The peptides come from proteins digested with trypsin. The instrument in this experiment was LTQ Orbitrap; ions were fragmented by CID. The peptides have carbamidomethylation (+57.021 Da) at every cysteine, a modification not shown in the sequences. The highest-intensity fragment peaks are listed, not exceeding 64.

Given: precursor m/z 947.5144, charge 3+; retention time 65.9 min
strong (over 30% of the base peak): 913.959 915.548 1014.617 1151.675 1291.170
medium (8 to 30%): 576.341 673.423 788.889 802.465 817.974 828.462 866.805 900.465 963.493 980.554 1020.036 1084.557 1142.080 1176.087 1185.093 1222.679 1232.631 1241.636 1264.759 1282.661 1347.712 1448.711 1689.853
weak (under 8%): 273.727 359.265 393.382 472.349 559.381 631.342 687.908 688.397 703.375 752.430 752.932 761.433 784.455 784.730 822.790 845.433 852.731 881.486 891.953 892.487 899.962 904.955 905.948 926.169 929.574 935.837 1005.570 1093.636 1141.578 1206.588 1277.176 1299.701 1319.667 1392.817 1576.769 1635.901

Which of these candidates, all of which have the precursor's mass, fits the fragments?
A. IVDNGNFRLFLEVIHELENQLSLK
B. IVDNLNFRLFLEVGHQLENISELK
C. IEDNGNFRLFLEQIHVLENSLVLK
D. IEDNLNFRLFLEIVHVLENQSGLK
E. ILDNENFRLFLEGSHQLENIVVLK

C
The matched b and y ions number 2 for A, 2 for B, 30 for C, 3 for D and 4 for E.

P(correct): 99%
Explained peaks:
915.548	y8
1151.675	y10
1014.617	y9
1291.170	b22++
913.959	b15++
828.462	y21+++
802.465	y7
673.423	y6
1689.853	b14
1241.636	b21++
1264.759	y11
576.341	y10++
963.493	b16++
1020.036	b17++
1347.712	b23++
1084.557	b18++
1448.711	b12
1232.631	b21-H2O++
866.805	y22+++
1282.661	b22-NH3++
1176.087	b20-H2O++
788.889	b13++
817.974	y14++
1185.093	b20++
1142.080	b19++ isotope
1206.588	b10
687.908	y12-H2O++
1392.817	y12
559.381	y5
1576.769	b13
1141.578	b19++
1319.667	b11
688.397	y12-NH3++
784.455	y7-H2O
359.265	y3
752.932	y13-H2O++ isotope
761.433	y13++
1299.701	y22++
845.433	b14++
472.349	y4
904.955	b15-H2O++
752.430	y13-H2O++